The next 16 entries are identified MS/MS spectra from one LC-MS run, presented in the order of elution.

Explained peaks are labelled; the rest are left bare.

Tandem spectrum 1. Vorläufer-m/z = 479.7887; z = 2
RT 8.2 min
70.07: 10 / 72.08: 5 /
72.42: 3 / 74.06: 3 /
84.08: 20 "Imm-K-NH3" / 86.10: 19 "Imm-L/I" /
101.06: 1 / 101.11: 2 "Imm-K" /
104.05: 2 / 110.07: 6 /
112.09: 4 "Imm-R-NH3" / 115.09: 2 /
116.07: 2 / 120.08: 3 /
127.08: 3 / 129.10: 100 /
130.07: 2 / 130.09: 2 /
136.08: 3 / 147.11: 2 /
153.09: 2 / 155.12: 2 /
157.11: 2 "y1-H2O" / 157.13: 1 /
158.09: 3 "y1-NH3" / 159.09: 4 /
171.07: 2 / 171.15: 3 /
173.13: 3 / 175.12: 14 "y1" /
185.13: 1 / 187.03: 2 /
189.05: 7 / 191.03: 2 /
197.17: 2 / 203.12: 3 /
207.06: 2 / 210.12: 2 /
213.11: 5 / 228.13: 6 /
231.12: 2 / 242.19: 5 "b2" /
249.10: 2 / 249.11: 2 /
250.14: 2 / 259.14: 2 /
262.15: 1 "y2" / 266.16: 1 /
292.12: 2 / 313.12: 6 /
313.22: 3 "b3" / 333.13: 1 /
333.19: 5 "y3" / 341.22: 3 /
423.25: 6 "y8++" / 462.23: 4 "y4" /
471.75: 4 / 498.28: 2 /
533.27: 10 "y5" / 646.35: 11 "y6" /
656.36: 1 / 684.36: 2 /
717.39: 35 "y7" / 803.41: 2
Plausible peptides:
#1 IKALAEASR	0.99
Precursor mass error: +2.2 ppm; Share of listed intensity explained: 38%; Bonds covered: 8 of 8; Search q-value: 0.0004; Taxon: Nitrospira moscoviensis

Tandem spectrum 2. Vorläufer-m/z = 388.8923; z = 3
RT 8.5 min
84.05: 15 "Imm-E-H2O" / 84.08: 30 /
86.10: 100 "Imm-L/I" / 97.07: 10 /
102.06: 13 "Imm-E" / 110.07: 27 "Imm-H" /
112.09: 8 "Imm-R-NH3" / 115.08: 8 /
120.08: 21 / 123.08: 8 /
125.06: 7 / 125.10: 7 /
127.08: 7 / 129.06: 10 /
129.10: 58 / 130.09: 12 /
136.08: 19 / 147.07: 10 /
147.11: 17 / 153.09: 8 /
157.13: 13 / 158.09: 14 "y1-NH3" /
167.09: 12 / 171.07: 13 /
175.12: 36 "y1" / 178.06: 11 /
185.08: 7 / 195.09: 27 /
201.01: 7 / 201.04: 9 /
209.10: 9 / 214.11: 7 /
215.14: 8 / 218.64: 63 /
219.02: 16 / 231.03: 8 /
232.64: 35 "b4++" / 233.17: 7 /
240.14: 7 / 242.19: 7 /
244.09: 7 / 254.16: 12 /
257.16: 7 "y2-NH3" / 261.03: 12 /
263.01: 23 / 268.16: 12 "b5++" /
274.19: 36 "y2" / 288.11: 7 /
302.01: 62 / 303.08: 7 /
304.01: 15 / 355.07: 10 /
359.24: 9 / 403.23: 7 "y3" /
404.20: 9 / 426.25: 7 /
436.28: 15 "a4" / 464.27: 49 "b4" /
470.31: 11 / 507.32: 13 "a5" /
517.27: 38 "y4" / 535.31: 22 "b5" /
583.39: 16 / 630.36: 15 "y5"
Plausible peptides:
#1 LRGHALNEVR	0.99
Precursor mass error: +2.3 ppm; Share of listed intensity explained: 41%; Bonds covered: 6 of 9; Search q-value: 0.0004; Taxon: Nitrospira moscoviensis

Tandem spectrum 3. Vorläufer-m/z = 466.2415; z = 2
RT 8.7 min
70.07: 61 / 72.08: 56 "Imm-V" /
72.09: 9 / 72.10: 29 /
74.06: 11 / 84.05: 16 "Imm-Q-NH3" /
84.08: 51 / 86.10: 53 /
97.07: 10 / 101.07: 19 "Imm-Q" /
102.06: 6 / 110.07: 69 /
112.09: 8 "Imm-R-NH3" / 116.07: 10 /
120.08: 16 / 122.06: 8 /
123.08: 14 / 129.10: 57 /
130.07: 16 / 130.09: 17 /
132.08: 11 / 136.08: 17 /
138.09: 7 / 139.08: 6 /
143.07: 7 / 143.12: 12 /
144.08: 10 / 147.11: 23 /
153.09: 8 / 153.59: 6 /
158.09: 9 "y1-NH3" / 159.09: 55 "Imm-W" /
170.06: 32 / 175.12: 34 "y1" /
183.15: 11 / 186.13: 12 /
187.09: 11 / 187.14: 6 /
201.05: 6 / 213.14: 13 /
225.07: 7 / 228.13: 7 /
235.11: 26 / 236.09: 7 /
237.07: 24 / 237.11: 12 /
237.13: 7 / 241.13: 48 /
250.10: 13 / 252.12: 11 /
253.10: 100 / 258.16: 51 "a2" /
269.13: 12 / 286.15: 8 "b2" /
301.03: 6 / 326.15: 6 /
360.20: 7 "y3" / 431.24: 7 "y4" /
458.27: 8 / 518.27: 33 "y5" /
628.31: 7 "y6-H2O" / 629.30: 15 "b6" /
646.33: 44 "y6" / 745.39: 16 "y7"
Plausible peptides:
#1 WVQSAGQR	0.99
Precursor mass error: +1.4 ppm; Share of listed intensity explained: 29%; Bonds covered: 7 of 7; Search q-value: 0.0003; Taxon: Nitrospira moscoviensis

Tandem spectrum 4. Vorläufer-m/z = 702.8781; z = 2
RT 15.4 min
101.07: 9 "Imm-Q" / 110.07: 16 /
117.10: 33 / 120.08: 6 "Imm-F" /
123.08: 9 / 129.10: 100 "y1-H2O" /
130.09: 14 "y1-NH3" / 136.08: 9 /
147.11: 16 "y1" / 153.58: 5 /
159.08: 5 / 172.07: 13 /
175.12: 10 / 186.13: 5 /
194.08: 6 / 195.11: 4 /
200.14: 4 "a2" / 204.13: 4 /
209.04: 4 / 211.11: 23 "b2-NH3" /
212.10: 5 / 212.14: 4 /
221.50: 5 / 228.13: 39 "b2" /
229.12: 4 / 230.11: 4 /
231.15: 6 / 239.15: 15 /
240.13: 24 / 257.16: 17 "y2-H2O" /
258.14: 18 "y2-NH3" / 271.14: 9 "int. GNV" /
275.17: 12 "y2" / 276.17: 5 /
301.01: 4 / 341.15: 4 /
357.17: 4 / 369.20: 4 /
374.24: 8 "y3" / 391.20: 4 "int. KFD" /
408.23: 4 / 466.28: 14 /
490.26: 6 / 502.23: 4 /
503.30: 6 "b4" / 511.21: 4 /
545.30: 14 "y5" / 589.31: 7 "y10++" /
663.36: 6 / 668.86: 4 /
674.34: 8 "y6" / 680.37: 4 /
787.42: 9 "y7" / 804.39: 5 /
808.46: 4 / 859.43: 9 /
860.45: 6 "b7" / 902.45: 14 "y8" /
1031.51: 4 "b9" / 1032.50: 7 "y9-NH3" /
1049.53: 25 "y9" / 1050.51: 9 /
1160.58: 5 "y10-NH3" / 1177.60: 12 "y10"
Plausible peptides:
#1 VQKFDLEGNVQK	0.99
Precursor mass error: +0.5 ppm; Share of listed intensity explained: 59%; Bonds covered: 9 of 11; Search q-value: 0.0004; Taxon: Nitrospira moscoviensis

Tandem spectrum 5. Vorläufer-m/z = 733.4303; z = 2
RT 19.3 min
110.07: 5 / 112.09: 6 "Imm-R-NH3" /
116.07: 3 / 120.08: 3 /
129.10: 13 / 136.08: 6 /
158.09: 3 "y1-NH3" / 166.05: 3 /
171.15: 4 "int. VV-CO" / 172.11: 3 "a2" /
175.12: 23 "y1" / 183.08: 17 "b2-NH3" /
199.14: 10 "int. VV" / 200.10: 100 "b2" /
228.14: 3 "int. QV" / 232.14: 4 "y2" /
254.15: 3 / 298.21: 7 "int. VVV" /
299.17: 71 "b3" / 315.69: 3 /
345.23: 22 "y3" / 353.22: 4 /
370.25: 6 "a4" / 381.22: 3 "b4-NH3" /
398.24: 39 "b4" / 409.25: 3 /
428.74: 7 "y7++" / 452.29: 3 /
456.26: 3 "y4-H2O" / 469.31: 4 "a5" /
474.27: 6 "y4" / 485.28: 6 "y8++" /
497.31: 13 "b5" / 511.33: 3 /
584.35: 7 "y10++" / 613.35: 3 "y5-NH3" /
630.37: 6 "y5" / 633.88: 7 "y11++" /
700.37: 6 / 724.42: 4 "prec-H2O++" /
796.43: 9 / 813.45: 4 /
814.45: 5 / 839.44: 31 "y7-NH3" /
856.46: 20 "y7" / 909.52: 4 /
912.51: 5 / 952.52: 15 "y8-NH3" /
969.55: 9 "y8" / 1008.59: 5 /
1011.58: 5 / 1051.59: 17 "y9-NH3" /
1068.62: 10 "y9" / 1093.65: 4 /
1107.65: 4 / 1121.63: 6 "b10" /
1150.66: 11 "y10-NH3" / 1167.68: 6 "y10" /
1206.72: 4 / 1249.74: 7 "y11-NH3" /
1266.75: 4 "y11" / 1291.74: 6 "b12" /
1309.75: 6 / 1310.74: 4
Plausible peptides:
#1 AQVVVIPERELGR	0.99
Precursor mass error: +3.3 ppm; Share of listed intensity explained: 82%; Bonds covered: 10 of 12; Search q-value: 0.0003; Taxon: Nitrospira moscoviensis

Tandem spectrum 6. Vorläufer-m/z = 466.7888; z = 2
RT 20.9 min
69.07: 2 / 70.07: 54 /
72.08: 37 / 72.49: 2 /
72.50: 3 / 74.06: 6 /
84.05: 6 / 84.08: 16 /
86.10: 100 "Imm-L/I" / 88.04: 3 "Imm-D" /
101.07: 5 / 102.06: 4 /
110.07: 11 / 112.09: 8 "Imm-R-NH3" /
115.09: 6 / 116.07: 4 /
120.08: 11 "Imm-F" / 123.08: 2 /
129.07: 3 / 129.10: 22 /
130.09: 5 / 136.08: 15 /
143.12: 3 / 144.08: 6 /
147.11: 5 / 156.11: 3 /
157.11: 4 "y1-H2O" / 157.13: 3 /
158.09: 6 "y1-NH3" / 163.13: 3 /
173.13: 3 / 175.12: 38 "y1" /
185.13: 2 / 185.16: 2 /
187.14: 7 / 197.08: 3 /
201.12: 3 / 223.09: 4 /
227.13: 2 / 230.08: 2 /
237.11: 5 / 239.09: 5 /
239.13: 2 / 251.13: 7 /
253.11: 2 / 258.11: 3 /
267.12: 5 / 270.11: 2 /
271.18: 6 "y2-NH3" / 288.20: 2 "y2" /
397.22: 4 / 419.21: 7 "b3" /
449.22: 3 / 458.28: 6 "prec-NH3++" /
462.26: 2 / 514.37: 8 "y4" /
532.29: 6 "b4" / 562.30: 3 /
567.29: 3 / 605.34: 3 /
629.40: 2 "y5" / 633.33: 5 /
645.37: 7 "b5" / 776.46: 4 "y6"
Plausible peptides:
#1 RFDLILR	0.99
Precursor mass error: +2.9 ppm; Share of listed intensity explained: 41%; Bonds covered: 6 of 6; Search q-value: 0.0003; Taxon: Nitrospira moscoviensis

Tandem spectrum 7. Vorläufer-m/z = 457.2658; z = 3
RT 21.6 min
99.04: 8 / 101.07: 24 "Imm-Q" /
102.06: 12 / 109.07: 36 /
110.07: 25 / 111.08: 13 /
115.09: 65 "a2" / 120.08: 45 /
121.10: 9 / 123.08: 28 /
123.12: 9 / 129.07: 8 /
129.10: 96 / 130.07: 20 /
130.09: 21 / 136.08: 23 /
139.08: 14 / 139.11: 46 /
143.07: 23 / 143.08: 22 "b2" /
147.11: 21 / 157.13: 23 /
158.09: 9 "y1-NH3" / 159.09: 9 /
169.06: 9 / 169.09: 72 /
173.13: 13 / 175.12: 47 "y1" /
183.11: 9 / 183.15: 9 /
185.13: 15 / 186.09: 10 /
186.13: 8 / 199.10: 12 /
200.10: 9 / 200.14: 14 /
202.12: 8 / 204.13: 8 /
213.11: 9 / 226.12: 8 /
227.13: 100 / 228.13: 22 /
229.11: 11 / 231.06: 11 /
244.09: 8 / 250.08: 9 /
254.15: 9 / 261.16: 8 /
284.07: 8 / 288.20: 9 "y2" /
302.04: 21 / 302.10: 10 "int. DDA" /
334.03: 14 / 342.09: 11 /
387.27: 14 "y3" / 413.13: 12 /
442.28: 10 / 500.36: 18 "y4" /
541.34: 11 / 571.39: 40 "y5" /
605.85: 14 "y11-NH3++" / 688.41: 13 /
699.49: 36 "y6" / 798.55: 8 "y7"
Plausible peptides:
#1 AAQDDAVKALVLR	0.99
Precursor mass error: +2.2 ppm; Share of listed intensity explained: 24%; Bonds covered: 8 of 12; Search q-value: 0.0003; Taxon: Nitrospira moscoviensis

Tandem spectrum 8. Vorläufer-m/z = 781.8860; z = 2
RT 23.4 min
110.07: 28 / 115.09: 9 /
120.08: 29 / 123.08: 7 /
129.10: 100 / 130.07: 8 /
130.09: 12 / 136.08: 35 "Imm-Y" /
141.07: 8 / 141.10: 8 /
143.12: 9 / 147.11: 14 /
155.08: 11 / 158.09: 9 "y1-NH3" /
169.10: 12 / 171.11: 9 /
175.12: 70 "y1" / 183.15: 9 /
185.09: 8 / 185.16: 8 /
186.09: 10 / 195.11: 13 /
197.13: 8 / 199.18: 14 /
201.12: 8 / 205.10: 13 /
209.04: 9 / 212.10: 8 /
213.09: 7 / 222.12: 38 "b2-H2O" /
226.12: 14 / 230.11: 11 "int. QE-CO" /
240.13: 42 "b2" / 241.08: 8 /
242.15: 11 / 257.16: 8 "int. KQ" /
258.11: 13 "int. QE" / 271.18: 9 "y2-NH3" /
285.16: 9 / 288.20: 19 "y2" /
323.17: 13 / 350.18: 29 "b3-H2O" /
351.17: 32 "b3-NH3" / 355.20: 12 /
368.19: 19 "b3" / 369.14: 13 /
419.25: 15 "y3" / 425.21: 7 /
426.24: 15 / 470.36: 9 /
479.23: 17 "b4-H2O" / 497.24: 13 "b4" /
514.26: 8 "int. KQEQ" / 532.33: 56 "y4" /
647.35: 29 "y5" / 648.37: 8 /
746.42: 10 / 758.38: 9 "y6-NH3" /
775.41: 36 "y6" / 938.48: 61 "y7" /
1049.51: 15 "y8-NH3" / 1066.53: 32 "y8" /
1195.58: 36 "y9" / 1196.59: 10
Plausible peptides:
#1 (pyro)-QKQEQYQDLMIR	0.99
Precursor mass error: +1.0 ppm; Share of listed intensity explained: 56%; Bonds covered: 10 of 11; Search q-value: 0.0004; Taxon: Nitrospira moscoviensis

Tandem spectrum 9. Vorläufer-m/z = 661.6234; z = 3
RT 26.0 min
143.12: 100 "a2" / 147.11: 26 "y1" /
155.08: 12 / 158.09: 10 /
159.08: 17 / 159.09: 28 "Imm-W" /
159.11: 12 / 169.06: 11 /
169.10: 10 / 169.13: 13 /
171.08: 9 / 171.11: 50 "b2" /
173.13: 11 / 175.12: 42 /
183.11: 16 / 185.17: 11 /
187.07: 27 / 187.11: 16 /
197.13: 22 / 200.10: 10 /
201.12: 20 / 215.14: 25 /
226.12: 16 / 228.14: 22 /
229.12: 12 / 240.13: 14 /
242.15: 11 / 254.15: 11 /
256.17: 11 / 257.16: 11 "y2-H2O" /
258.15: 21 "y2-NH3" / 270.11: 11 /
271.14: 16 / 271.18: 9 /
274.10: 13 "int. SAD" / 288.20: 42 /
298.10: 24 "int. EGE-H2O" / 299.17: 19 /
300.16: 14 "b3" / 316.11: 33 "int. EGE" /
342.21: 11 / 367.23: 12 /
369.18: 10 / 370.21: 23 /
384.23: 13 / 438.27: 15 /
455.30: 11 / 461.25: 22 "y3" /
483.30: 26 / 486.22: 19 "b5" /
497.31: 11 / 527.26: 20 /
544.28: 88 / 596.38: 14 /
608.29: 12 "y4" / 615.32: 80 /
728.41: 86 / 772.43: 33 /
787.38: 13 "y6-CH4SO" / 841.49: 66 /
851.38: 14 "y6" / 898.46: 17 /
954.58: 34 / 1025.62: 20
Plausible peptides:
#1 AVEGEISADMENEM(ox)WQK	0.90
Precursor mass error: +4.3 ppm; Share of listed intensity explained: 27%; Bonds covered: 7 of 16; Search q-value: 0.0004; Taxon: Nitrospira moscoviensis

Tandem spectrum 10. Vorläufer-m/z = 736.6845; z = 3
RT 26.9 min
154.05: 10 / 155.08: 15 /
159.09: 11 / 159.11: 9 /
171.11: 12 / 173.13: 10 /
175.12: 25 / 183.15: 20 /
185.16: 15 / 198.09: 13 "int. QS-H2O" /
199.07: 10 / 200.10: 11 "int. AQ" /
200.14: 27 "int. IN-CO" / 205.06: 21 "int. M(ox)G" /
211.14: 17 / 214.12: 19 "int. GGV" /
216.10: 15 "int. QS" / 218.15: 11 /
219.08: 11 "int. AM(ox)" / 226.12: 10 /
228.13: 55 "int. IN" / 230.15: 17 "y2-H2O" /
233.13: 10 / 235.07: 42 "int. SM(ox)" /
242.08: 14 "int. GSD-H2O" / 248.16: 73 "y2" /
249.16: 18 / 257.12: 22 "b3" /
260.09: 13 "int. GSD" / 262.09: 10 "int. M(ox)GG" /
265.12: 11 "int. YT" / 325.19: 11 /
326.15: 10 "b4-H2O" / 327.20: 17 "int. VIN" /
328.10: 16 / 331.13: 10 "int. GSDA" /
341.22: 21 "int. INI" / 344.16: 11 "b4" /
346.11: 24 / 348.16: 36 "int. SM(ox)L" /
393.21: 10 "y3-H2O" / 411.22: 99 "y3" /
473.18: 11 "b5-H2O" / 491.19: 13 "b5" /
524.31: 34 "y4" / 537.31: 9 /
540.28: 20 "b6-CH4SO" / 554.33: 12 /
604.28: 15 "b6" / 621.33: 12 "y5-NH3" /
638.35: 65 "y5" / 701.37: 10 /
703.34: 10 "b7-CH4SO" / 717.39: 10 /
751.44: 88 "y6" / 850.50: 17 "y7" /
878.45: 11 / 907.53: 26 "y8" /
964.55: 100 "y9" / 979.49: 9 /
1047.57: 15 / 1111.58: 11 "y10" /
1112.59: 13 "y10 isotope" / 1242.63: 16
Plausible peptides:
#1 GAQSM(ox)LYGSDAM(ox)GGVINIYTK	0.99
Precursor mass error: +3.5 ppm; Share of listed intensity explained: 75%; Bonds covered: 13 of 20; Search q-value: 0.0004; Taxon: Nitrospira moscoviensis

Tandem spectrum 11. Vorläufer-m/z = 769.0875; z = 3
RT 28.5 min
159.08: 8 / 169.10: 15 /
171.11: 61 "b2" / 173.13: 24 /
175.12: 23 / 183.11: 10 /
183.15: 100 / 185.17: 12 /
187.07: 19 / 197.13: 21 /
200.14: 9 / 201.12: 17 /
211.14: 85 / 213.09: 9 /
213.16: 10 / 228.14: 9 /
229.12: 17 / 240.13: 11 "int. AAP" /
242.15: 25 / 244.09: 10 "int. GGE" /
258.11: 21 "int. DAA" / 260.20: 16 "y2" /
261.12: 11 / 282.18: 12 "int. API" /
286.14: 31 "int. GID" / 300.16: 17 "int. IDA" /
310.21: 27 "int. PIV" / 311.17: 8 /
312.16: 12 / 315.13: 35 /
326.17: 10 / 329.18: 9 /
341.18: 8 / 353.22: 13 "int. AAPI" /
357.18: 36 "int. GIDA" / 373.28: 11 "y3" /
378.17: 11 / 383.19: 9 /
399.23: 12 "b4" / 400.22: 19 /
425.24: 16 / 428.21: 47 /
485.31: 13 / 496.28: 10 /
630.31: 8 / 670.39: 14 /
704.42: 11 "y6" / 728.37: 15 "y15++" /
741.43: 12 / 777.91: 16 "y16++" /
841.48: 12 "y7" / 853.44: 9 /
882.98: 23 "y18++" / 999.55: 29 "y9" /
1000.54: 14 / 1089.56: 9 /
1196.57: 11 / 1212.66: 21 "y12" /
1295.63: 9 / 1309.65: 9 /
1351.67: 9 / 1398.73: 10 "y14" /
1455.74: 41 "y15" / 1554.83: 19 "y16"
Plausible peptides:
#1 IGIDAAPIVGGEGGVGTHTTELLK	0.99
Precursor mass error: +3.5 ppm; Share of listed intensity explained: 39%; Bonds covered: 12 of 23; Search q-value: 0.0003; Taxon: Nitrospira moscoviensis

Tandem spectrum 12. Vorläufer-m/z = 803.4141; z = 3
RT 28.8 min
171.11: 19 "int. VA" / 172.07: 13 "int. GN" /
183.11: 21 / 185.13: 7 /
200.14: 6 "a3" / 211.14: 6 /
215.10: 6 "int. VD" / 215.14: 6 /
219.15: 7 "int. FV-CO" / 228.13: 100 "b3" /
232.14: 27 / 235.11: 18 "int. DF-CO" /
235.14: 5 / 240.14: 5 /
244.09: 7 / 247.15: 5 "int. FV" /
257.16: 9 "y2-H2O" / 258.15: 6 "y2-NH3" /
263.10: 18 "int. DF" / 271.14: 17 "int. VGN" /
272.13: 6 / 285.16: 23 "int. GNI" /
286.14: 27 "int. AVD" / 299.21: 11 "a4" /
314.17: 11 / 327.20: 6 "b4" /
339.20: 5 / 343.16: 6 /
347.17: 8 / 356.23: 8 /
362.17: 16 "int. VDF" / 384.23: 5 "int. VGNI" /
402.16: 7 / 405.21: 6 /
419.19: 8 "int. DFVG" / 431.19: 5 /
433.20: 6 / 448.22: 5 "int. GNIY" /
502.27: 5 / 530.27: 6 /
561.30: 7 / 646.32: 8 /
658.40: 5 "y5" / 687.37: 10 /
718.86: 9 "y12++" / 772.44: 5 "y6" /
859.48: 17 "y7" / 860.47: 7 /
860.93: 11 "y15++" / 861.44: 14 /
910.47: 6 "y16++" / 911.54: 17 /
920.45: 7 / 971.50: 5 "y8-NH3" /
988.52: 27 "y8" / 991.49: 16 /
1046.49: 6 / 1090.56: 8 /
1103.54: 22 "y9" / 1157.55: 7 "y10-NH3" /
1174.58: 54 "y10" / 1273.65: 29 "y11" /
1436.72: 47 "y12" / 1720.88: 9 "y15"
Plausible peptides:
#1 GVAVDFVGNIYVADESNNRIQK	0.99
Precursor mass error: +3.0 ppm; Share of listed intensity explained: 69%; Bonds covered: 12 of 21; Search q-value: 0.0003; Taxon: Nitrospira moscoviensis
Further peaks fit a co-eluting peptide: ASQDLVAMEVTLDGR [z=2] - y2 232.14, y3 347.17, b4 402.16, y5 561.30, y8 920.45, y9 991.49, y10 1090.56

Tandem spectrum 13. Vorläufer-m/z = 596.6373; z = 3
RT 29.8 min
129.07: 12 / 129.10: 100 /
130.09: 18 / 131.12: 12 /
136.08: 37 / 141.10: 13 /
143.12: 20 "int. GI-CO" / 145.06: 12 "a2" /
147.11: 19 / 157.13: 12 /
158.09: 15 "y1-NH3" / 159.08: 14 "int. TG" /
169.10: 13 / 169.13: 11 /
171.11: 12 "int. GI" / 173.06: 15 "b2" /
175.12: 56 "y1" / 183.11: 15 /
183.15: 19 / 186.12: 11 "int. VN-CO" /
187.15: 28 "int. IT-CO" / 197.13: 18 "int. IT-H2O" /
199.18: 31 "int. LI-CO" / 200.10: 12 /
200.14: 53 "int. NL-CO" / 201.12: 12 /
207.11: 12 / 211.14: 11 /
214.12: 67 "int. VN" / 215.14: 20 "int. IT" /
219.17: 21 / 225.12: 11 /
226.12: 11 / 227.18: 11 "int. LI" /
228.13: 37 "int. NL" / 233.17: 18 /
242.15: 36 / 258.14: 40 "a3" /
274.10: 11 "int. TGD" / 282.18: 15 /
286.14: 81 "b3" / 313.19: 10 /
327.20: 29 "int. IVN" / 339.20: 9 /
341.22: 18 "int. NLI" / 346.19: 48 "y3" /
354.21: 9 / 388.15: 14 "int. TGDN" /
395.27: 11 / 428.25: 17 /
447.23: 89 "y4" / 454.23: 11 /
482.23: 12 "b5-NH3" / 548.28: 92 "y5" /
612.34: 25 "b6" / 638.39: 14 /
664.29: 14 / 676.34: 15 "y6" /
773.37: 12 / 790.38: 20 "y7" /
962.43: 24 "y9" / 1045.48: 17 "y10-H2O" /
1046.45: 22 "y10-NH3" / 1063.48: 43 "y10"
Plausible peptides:
#1 DGIVNLITGDNQTTGNR	0.99
Precursor mass error: +5.1 ppm; Share of listed intensity explained: 65%; Bonds covered: 11 of 16; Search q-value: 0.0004; Taxon: Nitrospira moscoviensis

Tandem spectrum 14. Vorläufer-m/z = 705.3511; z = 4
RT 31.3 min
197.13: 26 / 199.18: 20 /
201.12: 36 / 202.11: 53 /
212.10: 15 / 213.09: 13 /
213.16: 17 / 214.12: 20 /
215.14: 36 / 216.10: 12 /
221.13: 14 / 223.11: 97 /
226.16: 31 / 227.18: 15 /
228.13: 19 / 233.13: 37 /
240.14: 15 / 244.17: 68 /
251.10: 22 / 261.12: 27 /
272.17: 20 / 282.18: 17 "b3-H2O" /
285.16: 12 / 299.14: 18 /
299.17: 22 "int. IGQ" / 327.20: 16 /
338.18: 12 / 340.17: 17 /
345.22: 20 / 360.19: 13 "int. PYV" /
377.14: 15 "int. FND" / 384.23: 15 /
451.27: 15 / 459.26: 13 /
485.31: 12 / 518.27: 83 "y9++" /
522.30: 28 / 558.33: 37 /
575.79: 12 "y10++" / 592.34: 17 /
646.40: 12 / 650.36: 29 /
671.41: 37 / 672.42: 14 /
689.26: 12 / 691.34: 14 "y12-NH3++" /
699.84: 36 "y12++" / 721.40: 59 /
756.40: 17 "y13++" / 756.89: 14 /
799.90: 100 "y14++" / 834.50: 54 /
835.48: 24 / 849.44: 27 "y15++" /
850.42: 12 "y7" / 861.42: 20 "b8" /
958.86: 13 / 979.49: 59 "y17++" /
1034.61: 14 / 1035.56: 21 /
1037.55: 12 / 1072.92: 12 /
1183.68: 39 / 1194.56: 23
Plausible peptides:
#1 VSIGQFNDPYVSITFDGKGGREFER	0.90
Precursor mass error: +1.1 ppm; Share of listed intensity explained: 27%; Bonds covered: 8 of 24; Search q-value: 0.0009; Taxon: Nitrospira moscoviensis
Further peaks fit a co-eluting peptide: TSDTAGDGTTTATVLAQAIYR [z=3] - y2 338.18, y4 522.30, y5 650.36, y6 721.40, y9 1034.61

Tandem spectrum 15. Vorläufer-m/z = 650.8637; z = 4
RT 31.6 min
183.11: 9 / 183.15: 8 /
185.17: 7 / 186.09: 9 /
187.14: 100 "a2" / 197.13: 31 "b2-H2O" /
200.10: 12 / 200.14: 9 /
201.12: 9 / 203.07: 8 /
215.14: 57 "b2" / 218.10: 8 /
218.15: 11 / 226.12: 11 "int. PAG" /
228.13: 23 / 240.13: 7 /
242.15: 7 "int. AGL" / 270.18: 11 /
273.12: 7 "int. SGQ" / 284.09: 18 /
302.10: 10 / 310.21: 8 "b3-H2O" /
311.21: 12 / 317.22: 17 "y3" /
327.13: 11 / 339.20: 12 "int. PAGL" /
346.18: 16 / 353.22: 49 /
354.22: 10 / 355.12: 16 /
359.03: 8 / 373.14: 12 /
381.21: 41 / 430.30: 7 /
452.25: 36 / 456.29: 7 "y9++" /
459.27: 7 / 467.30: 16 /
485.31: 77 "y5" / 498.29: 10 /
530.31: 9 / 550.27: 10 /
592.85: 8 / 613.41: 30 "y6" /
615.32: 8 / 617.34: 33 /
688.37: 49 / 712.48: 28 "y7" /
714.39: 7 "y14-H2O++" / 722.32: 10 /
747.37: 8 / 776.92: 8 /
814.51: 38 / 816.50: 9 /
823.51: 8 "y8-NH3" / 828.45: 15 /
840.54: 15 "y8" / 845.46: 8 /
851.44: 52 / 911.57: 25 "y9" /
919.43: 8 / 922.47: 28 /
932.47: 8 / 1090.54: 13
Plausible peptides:
#1 LTINMVDRVLFDSGQAQVKPAGLK	0.90
Precursor mass error: +3.9 ppm; Share of listed intensity explained: 38%; Bonds covered: 7 of 23; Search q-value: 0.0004; Taxon: Nitrospira moscoviensis

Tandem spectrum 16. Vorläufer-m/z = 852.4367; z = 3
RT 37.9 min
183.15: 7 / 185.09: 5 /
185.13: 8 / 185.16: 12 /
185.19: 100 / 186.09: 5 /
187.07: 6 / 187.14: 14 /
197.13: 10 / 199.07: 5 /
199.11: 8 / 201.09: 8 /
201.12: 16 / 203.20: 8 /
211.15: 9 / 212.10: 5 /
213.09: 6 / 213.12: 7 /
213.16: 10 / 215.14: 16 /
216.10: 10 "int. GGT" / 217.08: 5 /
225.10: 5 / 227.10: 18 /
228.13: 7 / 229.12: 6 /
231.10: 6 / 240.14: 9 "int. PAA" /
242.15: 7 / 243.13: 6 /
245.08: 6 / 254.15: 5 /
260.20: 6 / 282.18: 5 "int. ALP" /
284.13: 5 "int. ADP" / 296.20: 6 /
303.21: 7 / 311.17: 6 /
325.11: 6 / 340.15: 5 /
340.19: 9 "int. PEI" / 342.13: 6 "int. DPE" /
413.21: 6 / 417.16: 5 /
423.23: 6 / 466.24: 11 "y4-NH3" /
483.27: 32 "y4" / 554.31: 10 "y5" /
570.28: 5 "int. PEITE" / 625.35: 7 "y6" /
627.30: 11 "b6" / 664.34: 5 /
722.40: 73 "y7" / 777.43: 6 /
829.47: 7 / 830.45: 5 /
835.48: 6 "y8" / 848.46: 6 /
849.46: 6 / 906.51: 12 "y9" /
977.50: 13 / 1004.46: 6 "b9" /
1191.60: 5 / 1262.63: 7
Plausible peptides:
#1 TADPEITEFISVGGTMALPAAPPNR	0.90
Precursor mass error: +5.7 ppm; Share of listed intensity explained: 32%; Bonds covered: 8 of 24; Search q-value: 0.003; Taxon: Nitrospira moscoviensis

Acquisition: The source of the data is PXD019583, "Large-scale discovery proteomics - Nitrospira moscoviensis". The sample was obtained from Nitrospira moscoviensis. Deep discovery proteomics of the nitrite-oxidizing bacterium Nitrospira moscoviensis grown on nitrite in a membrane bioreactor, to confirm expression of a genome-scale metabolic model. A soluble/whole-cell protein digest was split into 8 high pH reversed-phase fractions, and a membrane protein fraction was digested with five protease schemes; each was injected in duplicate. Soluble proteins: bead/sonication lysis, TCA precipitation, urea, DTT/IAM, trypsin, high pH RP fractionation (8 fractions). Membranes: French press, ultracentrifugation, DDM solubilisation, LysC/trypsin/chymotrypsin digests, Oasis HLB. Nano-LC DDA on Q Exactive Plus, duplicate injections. Sample details: strain: M-1; genome: NZ_CP011801.1; material: cells; medium: NOB mineral salts medium with nitrite; setting: membrane bioreactor, steady state; extract: membrane protein fraction (DDM solubilised). Proteins were proteolysed with trypsin.